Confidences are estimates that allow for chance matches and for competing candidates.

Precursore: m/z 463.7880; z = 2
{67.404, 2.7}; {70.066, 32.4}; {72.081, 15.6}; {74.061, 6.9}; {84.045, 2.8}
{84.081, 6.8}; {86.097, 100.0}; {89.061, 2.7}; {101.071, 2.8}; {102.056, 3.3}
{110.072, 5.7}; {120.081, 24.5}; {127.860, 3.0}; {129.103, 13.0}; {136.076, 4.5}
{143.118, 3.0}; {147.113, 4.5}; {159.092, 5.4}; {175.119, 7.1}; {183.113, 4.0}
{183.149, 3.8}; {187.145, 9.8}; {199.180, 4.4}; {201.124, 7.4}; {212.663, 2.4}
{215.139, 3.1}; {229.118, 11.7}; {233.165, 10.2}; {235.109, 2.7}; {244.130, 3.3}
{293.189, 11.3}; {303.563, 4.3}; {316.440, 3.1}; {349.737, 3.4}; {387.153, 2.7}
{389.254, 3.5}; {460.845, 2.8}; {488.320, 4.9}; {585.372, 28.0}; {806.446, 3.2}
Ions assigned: 70.07: immonium P, 72.08: immonium V, 74.06: immonium T, 86.10: immonium L/I, 175.12: y1, 187.15: int. TI-CO, 201.12: a2, 215.14: int. TI, 229.12: b2, 293.19: y5^2, 389.25: y3, 488.32: y4, 585.37: y5
Best candidate: LDLPVTIR
Probability: 98%
Competing matches: nothing close
Mods: none | Formula: C42H75N11O12 | Calculated monoisotopic mass: 925.5597 Da | Precursor mass error: +1.9 ppm | Share of listed intensity explained: 64% | Bonds covered: 5 of 7 | From protein: Rho guanine nucleotide exchange factor 2 (ARHGEF2, A0AAA9SQC6) | Protein positions: 1149-1156 | Residues the ladder does not order: L1-D2, T6-I7

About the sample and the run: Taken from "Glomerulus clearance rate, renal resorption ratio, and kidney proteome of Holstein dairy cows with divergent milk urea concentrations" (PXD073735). The material is from Bos taurus. Experimental condition: strain: German Holstein; material: kidney cortex and medulla; medium: total mixed ration, 15% crude protein. Peptides were generated by digestion with trypsin. Acquired on Q Exactive HF.